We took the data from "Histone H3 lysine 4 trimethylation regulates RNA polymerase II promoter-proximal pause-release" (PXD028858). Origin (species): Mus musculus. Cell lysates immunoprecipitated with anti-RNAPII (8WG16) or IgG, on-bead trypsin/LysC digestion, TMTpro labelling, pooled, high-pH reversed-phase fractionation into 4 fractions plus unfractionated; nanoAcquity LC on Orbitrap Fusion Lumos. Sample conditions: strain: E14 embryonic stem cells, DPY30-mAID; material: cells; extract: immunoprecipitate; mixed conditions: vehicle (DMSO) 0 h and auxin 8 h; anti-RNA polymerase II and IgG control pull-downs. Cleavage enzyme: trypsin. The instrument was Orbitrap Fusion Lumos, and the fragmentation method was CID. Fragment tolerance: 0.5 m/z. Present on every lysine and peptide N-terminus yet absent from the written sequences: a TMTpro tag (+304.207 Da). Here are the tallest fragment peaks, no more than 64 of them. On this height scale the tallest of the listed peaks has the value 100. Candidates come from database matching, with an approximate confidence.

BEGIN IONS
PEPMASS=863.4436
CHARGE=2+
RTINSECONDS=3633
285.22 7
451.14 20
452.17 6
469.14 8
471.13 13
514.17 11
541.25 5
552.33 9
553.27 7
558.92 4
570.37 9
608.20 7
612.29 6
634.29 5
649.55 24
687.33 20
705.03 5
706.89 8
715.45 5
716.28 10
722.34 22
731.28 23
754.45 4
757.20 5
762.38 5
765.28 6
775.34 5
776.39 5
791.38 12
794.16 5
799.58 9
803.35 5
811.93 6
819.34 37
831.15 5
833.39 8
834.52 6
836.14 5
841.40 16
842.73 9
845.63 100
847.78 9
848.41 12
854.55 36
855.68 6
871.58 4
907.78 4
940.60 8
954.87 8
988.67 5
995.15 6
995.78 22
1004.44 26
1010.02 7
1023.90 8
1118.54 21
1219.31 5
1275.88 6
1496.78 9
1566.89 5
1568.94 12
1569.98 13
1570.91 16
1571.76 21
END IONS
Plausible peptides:
1. NSTDYSSESK | 0.90
Explained intensity: 17% | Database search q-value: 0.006 | Protein match: Transducin-like enhancer protein 4 (Tle4, Q62441) | Species: Mus musculus | Neutral mass: 1724.873 Da
Labelled peaks: 451.14 = y_1, 452.17 = y_1 M+1, 722.34 = b_4, 754.45 = y_4, 841.40 = y_5, 854.55 = p-H2O^2+, 1004.44 = y_6